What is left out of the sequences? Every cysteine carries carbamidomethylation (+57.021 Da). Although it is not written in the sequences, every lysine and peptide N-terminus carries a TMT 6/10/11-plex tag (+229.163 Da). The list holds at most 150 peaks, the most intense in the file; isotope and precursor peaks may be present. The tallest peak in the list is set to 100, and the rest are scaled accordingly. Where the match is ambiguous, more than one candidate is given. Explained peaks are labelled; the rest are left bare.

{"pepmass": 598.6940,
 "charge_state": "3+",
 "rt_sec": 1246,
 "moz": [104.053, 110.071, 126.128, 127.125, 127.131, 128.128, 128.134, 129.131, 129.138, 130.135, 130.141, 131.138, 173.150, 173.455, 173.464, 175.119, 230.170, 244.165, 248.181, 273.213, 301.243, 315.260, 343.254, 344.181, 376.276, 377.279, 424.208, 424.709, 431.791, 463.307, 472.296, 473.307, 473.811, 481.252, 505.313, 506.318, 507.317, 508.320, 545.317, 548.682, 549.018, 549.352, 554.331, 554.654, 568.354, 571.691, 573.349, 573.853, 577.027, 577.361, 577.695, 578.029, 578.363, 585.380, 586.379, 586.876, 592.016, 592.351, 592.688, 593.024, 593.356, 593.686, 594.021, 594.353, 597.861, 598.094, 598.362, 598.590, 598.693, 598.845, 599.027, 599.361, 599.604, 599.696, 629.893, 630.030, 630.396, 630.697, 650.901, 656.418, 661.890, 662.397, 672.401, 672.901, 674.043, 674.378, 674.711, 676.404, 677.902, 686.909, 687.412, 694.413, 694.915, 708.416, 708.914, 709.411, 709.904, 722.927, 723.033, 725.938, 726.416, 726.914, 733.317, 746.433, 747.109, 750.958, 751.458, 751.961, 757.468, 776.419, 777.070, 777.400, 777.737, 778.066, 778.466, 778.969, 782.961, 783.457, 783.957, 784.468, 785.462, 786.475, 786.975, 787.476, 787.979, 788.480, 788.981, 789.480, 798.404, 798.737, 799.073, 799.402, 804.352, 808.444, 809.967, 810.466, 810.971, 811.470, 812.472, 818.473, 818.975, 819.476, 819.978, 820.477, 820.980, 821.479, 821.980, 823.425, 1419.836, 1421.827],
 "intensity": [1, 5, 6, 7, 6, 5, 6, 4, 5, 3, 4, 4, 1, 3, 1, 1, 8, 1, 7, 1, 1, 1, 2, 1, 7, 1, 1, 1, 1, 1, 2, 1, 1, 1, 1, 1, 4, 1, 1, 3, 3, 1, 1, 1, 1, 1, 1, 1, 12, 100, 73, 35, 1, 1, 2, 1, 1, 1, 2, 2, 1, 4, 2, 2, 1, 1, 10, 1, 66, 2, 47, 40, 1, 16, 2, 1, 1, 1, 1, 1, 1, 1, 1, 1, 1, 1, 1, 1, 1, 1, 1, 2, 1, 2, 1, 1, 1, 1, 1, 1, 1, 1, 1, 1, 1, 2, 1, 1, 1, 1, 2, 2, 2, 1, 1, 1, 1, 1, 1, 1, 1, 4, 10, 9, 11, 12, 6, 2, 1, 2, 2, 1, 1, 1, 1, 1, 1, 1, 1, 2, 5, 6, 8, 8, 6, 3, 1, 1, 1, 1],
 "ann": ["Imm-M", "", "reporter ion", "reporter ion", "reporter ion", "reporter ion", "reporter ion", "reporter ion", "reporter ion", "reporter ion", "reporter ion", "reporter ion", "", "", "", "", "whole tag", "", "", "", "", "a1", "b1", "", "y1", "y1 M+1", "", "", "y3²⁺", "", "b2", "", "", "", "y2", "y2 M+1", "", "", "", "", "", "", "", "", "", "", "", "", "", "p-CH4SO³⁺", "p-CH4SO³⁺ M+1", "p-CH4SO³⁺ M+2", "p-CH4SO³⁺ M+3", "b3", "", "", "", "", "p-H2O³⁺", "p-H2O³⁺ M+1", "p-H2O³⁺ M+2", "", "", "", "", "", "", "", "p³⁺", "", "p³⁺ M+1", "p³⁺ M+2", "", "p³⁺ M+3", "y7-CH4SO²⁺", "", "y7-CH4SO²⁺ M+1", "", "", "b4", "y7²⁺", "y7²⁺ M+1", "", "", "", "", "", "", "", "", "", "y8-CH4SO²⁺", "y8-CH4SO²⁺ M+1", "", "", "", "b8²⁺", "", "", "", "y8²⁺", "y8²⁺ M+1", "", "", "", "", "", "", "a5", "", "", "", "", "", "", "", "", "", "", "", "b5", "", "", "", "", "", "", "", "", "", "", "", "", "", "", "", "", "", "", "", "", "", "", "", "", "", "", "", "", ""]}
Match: LELAEM[+15.9949]KEK
Confidence in the match: 90%
Chemical formula: C71[13C]12H143N14[15N]3O23S
Intensity explained: 68%
Protein match: c-Myc-binding protein (MYCBP, Q99417)
Neutral mass: 1793.060 Da

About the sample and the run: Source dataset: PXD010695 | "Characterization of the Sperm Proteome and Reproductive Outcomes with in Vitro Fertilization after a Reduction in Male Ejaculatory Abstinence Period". Taxonomy: Homo sapiens. The peptides come from proteins digested with trypsin. MS2 spectra: HCD, acquired on Orbitrap Fusion.